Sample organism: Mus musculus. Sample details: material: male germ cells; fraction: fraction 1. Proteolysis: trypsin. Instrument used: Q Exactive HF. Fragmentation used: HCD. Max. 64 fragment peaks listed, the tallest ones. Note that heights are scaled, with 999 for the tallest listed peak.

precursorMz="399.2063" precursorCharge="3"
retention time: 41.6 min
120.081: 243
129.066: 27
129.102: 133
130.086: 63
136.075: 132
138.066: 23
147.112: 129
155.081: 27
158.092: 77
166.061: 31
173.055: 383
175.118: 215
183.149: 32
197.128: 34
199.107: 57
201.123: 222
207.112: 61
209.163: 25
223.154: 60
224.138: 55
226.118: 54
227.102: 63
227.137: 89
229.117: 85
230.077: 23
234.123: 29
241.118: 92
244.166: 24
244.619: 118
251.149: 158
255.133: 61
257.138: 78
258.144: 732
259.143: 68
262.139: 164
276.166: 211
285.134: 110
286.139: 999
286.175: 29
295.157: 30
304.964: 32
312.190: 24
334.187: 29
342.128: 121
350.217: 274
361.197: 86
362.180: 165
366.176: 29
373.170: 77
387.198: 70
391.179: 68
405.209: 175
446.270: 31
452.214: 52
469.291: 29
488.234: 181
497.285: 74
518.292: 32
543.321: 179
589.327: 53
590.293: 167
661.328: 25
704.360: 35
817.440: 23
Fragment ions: 147.11 [y1]; 262.14 [y2]; 391.18 [y3]; 488.23 [y4]; 244.62 [y4^2+]; 350.22 [b3]; 497.29 [b4]; 129.10 [y1-H2O]; 130.09 [y1-NH3]; 373.17 [y3-H2O]; 469.29 [a4]; 120.08 [immonium F]
Possible identities: {"VLHFPNPEDK": 0.99}
PTMs: none | Precursor mass error: -5.2 ppm | Cleavages seen: 6 of 9 | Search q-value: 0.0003 | Protein: Rab3 GTPase-activating protein catalytic subunit (Rab3gap1, Q80UJ7) | Taxon: Mus musculus | Neutral mass: 1194.597 Da | Residues the ladder does not order: V1-H3, P5-N6